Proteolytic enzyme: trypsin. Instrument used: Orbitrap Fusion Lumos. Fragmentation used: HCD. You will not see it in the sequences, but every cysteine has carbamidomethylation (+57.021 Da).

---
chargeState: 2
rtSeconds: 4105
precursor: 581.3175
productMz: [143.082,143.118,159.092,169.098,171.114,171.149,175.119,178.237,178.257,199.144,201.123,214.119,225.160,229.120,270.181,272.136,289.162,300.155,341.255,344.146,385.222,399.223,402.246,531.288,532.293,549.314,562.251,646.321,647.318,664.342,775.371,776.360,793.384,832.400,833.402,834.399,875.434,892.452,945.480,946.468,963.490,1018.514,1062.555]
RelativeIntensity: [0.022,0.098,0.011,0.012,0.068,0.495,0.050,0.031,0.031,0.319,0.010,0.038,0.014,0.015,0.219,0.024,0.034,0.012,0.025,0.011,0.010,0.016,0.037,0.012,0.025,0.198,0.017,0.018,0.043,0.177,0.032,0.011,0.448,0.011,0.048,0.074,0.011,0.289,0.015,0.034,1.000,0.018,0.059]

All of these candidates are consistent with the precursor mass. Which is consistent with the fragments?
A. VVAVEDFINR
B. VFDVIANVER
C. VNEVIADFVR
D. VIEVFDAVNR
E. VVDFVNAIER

(A)
In terms of matched b and y ions, the counts are 11 for A, 2 for B, 3 for C, 3 for D and 4 for E.

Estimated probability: 0.99
Identified fragments: {"143.118": "int VA-28", "171.114": "int VA", "171.149": "a2", "175.119": "y1", "199.144": "b2", "201.123": "int VE-28", "229.120": "int VE", "270.181": "b3", "272.136": "y2-17", "289.162": "y2", "300.155": "int AVE", "344.146": "int VED", "385.222": "y3-17", "399.223": "int VAVE", "402.246": "y3", "532.293": "y4-17", "549.314": "y4", "647.318": "y5-17", "664.342": "y5", "775.371": "y6-18", "776.360": "y6-17", "793.384": "y6", "875.434": "y7-17", "892.452": "y7", "945.480": "y8-18", "946.468": "y8-17", "963.490": "y8", "1062.555": "y9"}